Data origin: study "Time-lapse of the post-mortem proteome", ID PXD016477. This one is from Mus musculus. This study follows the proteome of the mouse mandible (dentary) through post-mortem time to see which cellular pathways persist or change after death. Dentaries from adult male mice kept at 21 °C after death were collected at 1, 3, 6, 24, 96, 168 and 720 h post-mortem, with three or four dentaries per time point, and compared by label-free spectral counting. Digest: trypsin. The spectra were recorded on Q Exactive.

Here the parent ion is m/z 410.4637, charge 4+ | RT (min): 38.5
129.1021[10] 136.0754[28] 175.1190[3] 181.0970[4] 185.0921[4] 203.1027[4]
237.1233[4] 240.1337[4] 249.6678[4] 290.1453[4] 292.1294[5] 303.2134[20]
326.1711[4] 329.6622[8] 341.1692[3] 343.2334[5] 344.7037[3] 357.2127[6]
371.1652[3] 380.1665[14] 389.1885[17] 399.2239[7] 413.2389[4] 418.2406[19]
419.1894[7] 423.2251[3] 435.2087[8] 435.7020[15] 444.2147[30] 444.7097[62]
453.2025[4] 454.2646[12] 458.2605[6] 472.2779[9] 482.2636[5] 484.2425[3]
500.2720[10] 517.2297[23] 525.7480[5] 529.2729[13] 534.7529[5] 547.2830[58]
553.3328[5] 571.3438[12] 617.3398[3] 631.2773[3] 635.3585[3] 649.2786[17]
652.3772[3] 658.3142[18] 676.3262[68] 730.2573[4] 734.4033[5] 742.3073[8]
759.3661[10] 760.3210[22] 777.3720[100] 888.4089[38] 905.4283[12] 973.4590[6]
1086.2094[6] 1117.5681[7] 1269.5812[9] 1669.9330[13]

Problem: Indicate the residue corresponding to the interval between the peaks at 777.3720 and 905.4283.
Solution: gap=128.0563; residue=glutamine (Q); residue mass=128.0586

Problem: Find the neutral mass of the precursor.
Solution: M = (m/z − 1.00728) × 4 = 1637.826 Da.

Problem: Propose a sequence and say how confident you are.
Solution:
* VKELTYQTEEDRK [secure, 99%]

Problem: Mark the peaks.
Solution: 129.1021 is y1-H2O | 136.0754 is Imm-Y | 292.1294 is int(YQ) | 303.2134 is y2 | 329.6622 is y5-H2O++ | 357.2127 is b3 | 389.1885 is y6++ | 418.2406 is y3 | 423.2251 is b7-NH3++ | 444.2147 is y7-H2O++ | 444.7097 is y7-NH3++ | 472.2779 is int(KELT) | 482.2636 is b8++ | 525.7480 is y8-H2O++ | 529.2729 is y4-H2O | 534.7529 is y8++ | 547.2830 is y4 | 553.3328 is b5-H2O | 571.3438 is b5 | 658.3142 is y5-H2O | 676.3262 is y5 | 734.4033 is b6 | 759.3661 is y6-H2O | 777.3720 is y6 | 888.4089 is y7-NH3 | 905.4283 is y7

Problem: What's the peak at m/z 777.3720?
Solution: Identity of m/z 777.3720: y6 - the last 6 residues (TEEDRK), charge 1+.